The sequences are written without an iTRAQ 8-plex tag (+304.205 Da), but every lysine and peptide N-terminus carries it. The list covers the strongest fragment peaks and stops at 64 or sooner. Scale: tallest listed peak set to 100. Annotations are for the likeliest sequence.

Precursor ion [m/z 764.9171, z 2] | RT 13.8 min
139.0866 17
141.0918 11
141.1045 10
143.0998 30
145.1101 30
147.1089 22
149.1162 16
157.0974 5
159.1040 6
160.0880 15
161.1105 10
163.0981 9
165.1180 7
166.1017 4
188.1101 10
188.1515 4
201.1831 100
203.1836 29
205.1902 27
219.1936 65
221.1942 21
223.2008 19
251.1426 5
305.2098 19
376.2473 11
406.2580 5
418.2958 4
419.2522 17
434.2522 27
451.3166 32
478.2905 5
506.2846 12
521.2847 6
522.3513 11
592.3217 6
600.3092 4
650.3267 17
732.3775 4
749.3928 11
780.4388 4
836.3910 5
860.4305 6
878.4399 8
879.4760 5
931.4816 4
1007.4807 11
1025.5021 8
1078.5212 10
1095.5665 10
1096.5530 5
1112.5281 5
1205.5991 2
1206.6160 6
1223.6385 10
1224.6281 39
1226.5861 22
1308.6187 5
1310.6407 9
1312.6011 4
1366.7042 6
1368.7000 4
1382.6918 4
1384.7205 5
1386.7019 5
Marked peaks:
305.2098	cleaved tag
406.2580	a1
434.2522	b1
451.3166	y1
521.2847	b2
522.3513	y2
650.3267	b3
749.3928	b4
780.4388	y4
860.4305	b5-H2O
878.4399	b5
1007.4807	b6
1078.5212	b7
1095.5665	y7
Matches: {"ESEVEEAK": "99%"}
Mods: only the fixed ones | Explained intensity: 20% | Bonds covered: 7 of 7 | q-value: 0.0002 | Observed mass: 1527.820 Da

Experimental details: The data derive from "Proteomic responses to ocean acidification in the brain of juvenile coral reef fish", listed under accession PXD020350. Sample: Acanthochromis polyacanthus. Conditions of this sample: material: whole brain; time: juvenile, 5 weeks old; extract: protein, tryptic peptides, SCX fractionated; mixed channels: control and elevated CO2 (short-term, long-term, inter-generational) for sensitive and tolerant parental phenotypes. Digestion protease: trypsin. Instrument | Q Exactive HF.